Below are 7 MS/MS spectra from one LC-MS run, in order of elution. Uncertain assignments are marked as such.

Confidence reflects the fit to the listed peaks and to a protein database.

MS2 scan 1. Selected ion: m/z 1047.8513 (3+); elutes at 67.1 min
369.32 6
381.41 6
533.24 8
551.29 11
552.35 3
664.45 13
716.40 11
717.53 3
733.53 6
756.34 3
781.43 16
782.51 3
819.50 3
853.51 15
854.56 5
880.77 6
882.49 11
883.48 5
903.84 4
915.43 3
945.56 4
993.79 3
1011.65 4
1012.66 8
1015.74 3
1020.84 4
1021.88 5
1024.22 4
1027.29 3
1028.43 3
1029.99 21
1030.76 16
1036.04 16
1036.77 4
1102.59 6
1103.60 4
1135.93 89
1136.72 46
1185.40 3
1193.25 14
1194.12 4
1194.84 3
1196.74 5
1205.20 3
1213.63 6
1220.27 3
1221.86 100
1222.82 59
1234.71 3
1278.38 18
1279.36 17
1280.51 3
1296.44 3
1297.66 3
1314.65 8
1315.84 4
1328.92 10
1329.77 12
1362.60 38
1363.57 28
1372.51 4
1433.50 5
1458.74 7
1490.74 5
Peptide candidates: {"QPDGSTLGDPANVEFTEIC(+57.02)IQQGWKPPR via the M+1 peak": "weak", "QPDGSTLGDPANVEFTEIC(+57.02)IQ(+0.98)QGWKPPR": "very weak", "QPDGSTLGDPANVEFTEIC(+57.02)IQQ(+0.98)GWKPPR": "very weak"}
Species: Mus musculus
Fragment assignments, assuming the first:
369.32 6 y3
381.41 6 ?
533.24 8 ?
551.29 11 ?
552.35 3 ?
664.45 13 ?
716.40 11 ?
717.53 3 ?
733.53 6 ?
756.34 3 ?
781.43 16 ?
782.51 3 ?
819.50 3 ?
853.51 15 b9-H2O
854.56 5 b9-H2O iso1
880.77 6 ?
882.49 11 ?
883.48 5 ?
903.84 4 ?
915.43 3 ?
945.56 4 ?
993.79 3 ?
1011.65 4 ?
1012.66 8 ?
1015.74 3 ?
1020.84 4 ?
1021.88 5 ?
1024.22 4 ?
1027.29 3 ?
1028.43 3 ?
1029.99 21 ?
1030.76 16 ?
1036.04 16 ?
1036.77 4 ?
1102.59 6 ?
1103.60 4 ?
1135.93 89 y19++
1136.72 46 ?
1185.40 3 ?
1193.25 14 y20++
1194.12 4 ?
1194.84 3 ?
1196.74 5 ?
1205.20 3 ?
1213.63 6 ?
1220.27 3 ?
1221.86 100 y21++
1222.82 59 ?
1234.71 3 ?
1278.38 18 y22++
1279.36 17 ?
1280.51 3 ?
1296.44 3 ?
1297.66 3 ?
1314.65 8 ?
1315.84 4 ?
1328.92 10 y23++
1329.77 12 ?
1362.60 38 ?
1363.57 28 ?
1372.51 4 ?
1433.50 5 ?
1458.74 7 ?
1490.74 5 ?

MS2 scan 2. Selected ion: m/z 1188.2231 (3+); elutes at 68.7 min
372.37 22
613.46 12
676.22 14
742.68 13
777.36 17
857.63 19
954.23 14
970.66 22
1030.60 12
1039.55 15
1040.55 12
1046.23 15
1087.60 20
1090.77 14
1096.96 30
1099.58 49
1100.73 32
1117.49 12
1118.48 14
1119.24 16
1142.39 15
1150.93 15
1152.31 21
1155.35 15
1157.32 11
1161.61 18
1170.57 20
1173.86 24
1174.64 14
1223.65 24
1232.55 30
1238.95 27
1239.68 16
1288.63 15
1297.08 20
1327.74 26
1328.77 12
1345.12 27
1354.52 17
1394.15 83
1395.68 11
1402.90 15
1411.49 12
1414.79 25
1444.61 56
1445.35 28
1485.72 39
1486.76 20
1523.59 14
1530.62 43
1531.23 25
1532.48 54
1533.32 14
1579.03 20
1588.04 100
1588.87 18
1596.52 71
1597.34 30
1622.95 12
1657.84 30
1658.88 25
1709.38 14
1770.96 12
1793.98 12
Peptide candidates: {"C(+57.02)DIN(+0.98)GDTPNVDPLTHAALGDASEVEIDELQPQK": "moderate", "C(+57.02)DINGDTPN(+0.98)VDPLTHAALGDASEVEIDELQPQK": "very weak"}
Fragment assignments, assuming the first:
372.37 22 y3
613.46 12 y5
676.22 14 b6
742.68 13 ?
777.36 17 b7
857.63 19 y7
954.23 14 ?
970.66 22 y8
1030.60 12 b20-H2O++
1039.55 15 b20++
1040.55 12 ?
1046.23 15 ?
1087.60 20 b10
1090.77 14 ?
1096.96 30 y31+++
1099.58 49 y9
1100.73 32 y9 iso1
1117.49 12 ?
1118.48 14 b22++
1119.24 16 ?
1142.39 15 ?
1150.93 15 ?
1152.31 21 ?
1155.35 15 ?
1157.32 11 ?
1161.61 18 ?
1170.57 20 ?
1173.86 24 ?
1174.64 14 ?
1223.65 24 b24-H2O++
1232.55 30 b24++
1238.95 27 y23++
1239.68 16 ?
1288.63 15 ?
1297.08 20 b25++
1327.74 26 y11
1328.77 12 y11 iso1
1345.12 27 ?
1354.52 17 ?
1394.15 83 y26++
1395.68 11 b13-NH3
1402.90 15 ?
1411.49 12 b27++
1414.79 25 y12
1444.61 56 y27++
1445.35 28 ?
1485.72 39 y13
1486.76 20 y13 iso1
1523.59 14 ?
1530.62 43 y29++
1531.23 25 ?
1532.48 54 b29++
1533.32 14 ?
1579.03 20 ?
1588.04 100 y30++
1588.87 18 ?
1596.52 71 b30++
1597.34 30 ?
1622.95 12 ?
1657.84 30 y15
1658.88 25 y15 iso1
1709.38 14 ?
1770.96 12 y16
1793.98 12 ?

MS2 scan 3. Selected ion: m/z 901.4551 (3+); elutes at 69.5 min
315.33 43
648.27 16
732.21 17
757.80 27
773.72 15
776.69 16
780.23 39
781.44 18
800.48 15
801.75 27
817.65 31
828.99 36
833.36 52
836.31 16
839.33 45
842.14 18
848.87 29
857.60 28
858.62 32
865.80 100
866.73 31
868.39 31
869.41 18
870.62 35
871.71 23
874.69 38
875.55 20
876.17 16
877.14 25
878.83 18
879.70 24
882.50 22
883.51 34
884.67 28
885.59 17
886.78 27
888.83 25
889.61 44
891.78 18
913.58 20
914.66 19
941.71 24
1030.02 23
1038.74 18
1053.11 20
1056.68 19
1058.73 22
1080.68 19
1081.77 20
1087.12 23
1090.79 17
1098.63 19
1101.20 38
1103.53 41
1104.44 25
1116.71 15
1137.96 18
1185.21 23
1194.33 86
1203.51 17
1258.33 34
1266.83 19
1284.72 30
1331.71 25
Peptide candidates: {"SVPLTTASEAVEVTLSDSGGQEDLPAK via the M+1 peak": "strong"}
Species: Mus musculus
Fragment assignments:
315.33 43 y3
648.27 16 ?
732.21 17 ?
757.80 27 ?
773.72 15 ?
776.69 16 ?
780.23 39 ?
781.44 18 ?
800.48 15 y7
801.75 27 ?
817.65 31 ?
828.99 36 ?
833.36 52 ?
836.31 16 ?
839.33 45 ?
842.14 18 b17-H2O++
848.87 29 ?
857.60 28 y8
858.62 32 ?
865.80 100 ?
866.73 31 ?
868.39 31 ?
869.41 18 ?
870.62 35 ?
871.71 23 ?
874.69 38 ?
875.55 20 ?
876.17 16 ?
877.14 25 ?
878.83 18 ?
879.70 24 ?
882.50 22 ?
883.51 34 ?
884.67 28 ?
885.59 17 ?
886.78 27 b9
888.83 25 ?
889.61 44 ?
891.78 18 ?
913.58 20 ?
914.66 19 ?
941.71 24 ?
1030.02 23 ?
1038.74 18 b11-H2O
1053.11 20 ?
1056.68 19 b11
1058.73 22 ?
1080.68 19 ?
1081.77 20 ?
1087.12 23 ?
1090.79 17 ?
1098.63 19 y11-H2O
1101.20 38 ?
1103.53 41 ?
1104.44 25 ?
1116.71 15 y11
1137.96 18 b23++
1185.21 23 b24-H2O++
1194.33 86 b24++
1203.51 17 y12
1258.33 34 y25++
1266.83 19 b13-H2O
1284.72 30 b13
1331.71 25 ?

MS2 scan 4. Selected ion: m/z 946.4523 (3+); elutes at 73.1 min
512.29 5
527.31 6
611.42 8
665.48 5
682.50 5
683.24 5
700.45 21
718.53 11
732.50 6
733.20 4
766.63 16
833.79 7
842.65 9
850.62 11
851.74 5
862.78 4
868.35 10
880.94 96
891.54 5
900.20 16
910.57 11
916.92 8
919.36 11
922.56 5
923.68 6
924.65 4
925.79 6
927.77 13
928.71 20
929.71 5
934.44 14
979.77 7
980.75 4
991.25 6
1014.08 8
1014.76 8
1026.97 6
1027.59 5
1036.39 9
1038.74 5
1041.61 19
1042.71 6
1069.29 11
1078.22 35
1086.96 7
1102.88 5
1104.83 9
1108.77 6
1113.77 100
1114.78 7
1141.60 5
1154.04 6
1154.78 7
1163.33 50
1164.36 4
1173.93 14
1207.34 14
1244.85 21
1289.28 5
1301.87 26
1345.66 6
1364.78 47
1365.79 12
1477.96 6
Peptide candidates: {"AYNYVAQ(+0.98)EVDGYHAFQTLTQIYNK": "weak", "AYNYVAQEVDGYHAFQTLTQIYNK via the M+1 peak": "very weak", "AYN(+0.98)YVAQEVDGYHAFQTLTQIYNK": "very weak"}
Species: Mus musculus
Fragment assignments, assuming the first:
512.29 5 b4
527.31 6 ?
611.42 8 b5
665.48 5 ?
682.50 5 b6
683.24 5 ?
700.45 21 ?
718.53 11 ?
732.50 6 y12++
733.20 4 ?
766.63 16 y6
833.79 7 ?
842.65 9 y14++
850.62 11 ?
851.74 5 ?
862.78 4 ?
868.35 10 ?
880.94 96 ?
891.54 5 ?
900.20 16 y15++
910.57 11 ?
916.92 8 ?
919.36 11 ?
922.56 5 ?
923.68 6 ?
924.65 4 ?
925.79 6 ?
927.77 13 ?
928.71 20 ?
929.71 5 ?
934.44 14 ?
979.77 7 ?
980.75 4 ?
991.25 6 ?
1014.08 8 y17++
1014.76 8 ?
1026.97 6 ?
1027.59 5 ?
1036.39 9 b18++
1038.74 5 ?
1041.61 19 ?
1042.71 6 ?
1069.29 11 ?
1078.22 35 b19-H2O++ or y18++
1086.96 7 b19++
1102.88 5 ?
1104.83 9 ?
1108.77 6 y9
1113.77 100 y19++
1114.78 7 ?
1141.60 5 ?
1154.04 6 ?
1154.78 7 ?
1163.33 50 y20++
1164.36 4 ?
1173.93 14 ?
1207.34 14 b21++
1244.85 21 ?
1289.28 5 b22++
1301.87 26 ?
1345.66 6 ?
1364.78 47 ?
1365.79 12 ?
1477.96 6 ?

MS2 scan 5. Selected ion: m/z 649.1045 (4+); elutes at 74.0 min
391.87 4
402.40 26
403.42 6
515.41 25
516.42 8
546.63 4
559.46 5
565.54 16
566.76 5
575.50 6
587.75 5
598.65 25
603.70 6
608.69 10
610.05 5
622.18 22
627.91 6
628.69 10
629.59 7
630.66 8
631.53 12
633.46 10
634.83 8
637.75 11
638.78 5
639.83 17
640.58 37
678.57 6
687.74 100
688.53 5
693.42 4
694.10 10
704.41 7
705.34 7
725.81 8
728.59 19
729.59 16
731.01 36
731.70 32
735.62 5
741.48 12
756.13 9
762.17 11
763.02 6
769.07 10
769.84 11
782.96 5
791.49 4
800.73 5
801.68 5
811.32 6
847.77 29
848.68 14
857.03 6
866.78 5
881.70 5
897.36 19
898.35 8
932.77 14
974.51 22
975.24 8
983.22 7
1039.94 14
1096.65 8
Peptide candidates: {"SGFTPLHIAAHYGN(+0.98)INVATLLLNR": "weak", "SGFTPLHIAAHYGNIN(+0.98)VATLLLNR": "weak"}
Fragment assignments, assuming the first:
391.87 4 ?
402.40 26 y3
403.42 6 y3 iso1
515.41 25 y4
516.42 8 y4 iso1
546.63 4 ?
559.46 5 ?
565.54 16 ?
566.76 5 ?
575.50 6 ?
587.75 5 ?
598.65 25 ?
603.70 6 ?
608.69 10 ?
610.05 5 ?
622.18 22 ?
627.91 6 ?
628.69 10 y5
629.59 7 ?
630.66 8 ?
631.53 12 ?
633.46 10 ?
634.83 8 ?
637.75 11 ?
638.78 5 ?
639.83 17 ?
640.58 37 ?
678.57 6 ?
687.74 100 ?
688.53 5 ?
693.42 4 ?
694.10 10 b20+++
704.41 7 ?
705.34 7 ?
725.81 8 ?
728.59 19 ?
729.59 16 ?
731.01 36 ?
731.70 32 y13++
735.62 5 ?
741.48 12 ?
756.13 9 ?
762.17 11 ?
763.02 6 ?
769.07 10 ?
769.84 11 ?
782.96 5 ?
791.49 4 ?
800.73 5 ?
801.68 5 ?
811.32 6 ?
847.77 29 ?
848.68 14 ?
857.03 6 ?
866.78 5 ?
881.70 5 y8-H2O
897.36 19 b17++
898.35 8 ?
932.77 14 ?
974.51 22 ?
975.24 8 ?
983.22 7 ?
1039.94 14 b20++
1096.65 8 b21++

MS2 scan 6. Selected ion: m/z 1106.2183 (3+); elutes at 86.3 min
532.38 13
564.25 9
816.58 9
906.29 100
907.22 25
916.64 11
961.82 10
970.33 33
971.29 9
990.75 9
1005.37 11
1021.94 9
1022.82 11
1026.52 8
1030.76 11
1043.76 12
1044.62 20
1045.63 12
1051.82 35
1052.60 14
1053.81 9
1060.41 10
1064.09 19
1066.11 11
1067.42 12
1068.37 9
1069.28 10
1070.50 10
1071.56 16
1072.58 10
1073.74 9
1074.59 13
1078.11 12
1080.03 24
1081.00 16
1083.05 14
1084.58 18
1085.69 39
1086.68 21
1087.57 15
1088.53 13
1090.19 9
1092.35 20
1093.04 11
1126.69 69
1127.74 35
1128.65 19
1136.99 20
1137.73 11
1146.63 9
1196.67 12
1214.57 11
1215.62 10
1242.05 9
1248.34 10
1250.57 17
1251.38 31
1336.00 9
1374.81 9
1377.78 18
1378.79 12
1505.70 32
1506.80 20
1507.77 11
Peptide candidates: {"SSFTM(+15.99)FVDLGIYQPGGSGDTIPITALVGGEGGR via the M+1 peak": "strong"}
Species: Mus musculus
Fragment assignments:
532.38 13 y6
564.25 9 ?
816.58 9 b7
906.29 100 y20++
907.22 25 ?
916.64 11 y10
961.82 10 ?
970.33 33 y21++
971.29 9 ?
990.75 9 ?
1005.37 11 ?
1021.94 9 ?
1022.82 11 ?
1026.52 8 b9-H2O
1030.76 11 ?
1043.76 12 ?
1044.62 20 b9
1045.63 12 b9 iso1
1051.82 35 y22++
1052.60 14 ?
1053.81 9 ?
1060.41 10 ?
1064.09 19 ?
1066.11 11 ?
1067.42 12 ?
1068.37 9 ?
1069.28 10 ?
1070.50 10 ?
1071.56 16 ?
1072.58 10 ?
1073.74 9 ?
1074.59 13 ?
1078.11 12 ?
1080.03 24 ?
1081.00 16 ?
1083.05 14 ?
1084.58 18 ?
1085.69 39 ?
1086.68 21 ?
1087.57 15 ?
1088.53 13 ?
1090.19 9 ?
1092.35 20 ?
1093.04 11 ?
1126.69 69 y12
1127.74 35 y12 iso1
1128.65 19 ?
1136.99 20 y24++
1137.73 11 ?
1146.63 9 ?
1196.67 12 b11-H2O
1214.57 11 b11
1215.62 10 b11 iso1
1242.05 9 ?
1248.34 10 ?
1250.57 17 ?
1251.38 31 b24++
1336.00 9 ?
1374.81 9 ?
1377.78 18 b12
1378.79 12 b12 iso1
1505.70 32 b13
1506.80 20 b13 iso1
1507.77 11 ?

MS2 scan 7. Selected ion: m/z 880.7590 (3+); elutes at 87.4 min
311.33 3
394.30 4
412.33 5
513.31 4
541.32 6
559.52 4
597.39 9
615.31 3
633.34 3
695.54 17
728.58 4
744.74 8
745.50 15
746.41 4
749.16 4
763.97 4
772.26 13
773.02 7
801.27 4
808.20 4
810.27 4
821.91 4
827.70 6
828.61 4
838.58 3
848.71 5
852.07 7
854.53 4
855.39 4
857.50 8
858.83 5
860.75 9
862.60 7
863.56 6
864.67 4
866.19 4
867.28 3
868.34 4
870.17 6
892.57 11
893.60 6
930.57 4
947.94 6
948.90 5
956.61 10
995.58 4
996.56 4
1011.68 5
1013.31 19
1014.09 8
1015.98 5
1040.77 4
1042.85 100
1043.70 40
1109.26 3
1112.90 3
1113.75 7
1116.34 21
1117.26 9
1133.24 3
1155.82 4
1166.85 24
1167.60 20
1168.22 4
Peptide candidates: {"SDVITVLEQQDM(+15.99)WWFGEVQGQK via the M+1 peak": "strong"}
Species: Mus musculus
Fragment assignments:
311.33 3 ?
394.30 4 ?
412.33 5 ?
513.31 4 ?
541.32 6 ?
559.52 4 y5
597.39 9 b6-H2O
615.31 3 ?
633.34 3 ?
695.54 17 ?
728.58 4 b7
744.74 8 ?
745.50 15 y7
746.41 4 y7 iso1
749.16 4 ?
763.97 4 y12++
772.26 13 ?
773.02 7 ?
801.27 4 ?
808.20 4 ?
810.27 4 ?
821.91 4 ?
827.70 6 ?
828.61 4 ?
838.58 3 ?
848.71 5 ?
852.07 7 ?
854.53 4 ?
855.39 4 ?
857.50 8 b8
858.83 5 ?
860.75 9 ?
862.60 7 ?
863.56 6 ?
864.67 4 ?
866.19 4 ?
867.28 3 ?
868.34 4 ?
870.17 6 ?
892.57 11 y8
893.60 6 y8 iso1
930.57 4 ?
947.94 6 ?
948.90 5 ?
956.61 10 y15++
995.58 4 ?
996.56 4 ?
1011.68 5 ?
1013.31 19 y16++
1014.09 8 ?
1015.98 5 ?
1040.77 4 ?
1042.85 100 ?
1043.70 40 ?
1109.26 3 ?
1112.90 3 ?
1113.75 7 b10
1116.34 21 ?
1117.26 9 ?
1133.24 3 ?
1155.82 4 ?
1166.85 24 ?
1167.60 20 ?
1168.22 4 ?

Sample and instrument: The analysed material came from Mus musculus. Experimental condition: run type: fraction series; material: brain; extract: whole proteome, in-gel tryptic digest; fraction: 3. The peptides result from digestion with trypsin. Instrument = LTQ Orbitrap; fragmentation = CID. MS2 resolution: low (0.5 m/z tolerance).